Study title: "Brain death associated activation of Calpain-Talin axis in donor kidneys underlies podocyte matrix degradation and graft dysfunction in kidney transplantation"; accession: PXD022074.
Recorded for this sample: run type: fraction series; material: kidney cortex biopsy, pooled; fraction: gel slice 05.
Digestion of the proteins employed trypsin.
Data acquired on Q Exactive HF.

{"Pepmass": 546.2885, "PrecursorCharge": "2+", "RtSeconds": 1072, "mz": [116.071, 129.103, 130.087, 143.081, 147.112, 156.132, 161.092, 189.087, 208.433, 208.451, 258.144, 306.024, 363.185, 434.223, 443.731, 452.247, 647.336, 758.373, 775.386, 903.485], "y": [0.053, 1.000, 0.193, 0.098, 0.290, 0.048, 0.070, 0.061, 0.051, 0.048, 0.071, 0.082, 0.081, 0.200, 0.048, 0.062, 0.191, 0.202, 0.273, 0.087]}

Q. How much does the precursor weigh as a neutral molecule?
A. That works out to 1090.562 Da: (m/z − 1.00728) × 2.

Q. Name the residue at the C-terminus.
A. Lysine, K.

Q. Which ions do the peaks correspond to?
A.
- 147.112: y1
- 363.185: y3
- 434.223: y4
- 647.336: y6
- 775.386: y7
- 903.485: y8
- 452.247: y8²⁺
- 189.087: b2
- 129.103: y1-H2O
- 130.087: y1-NH3
- 258.144: y2-H2O
- 758.373: y7-NH3
- 443.731: y8-NH3²⁺
- 161.092: a2

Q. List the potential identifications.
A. STKQNVASEK
Confidence in the match: 0.99

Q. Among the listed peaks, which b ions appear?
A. b2.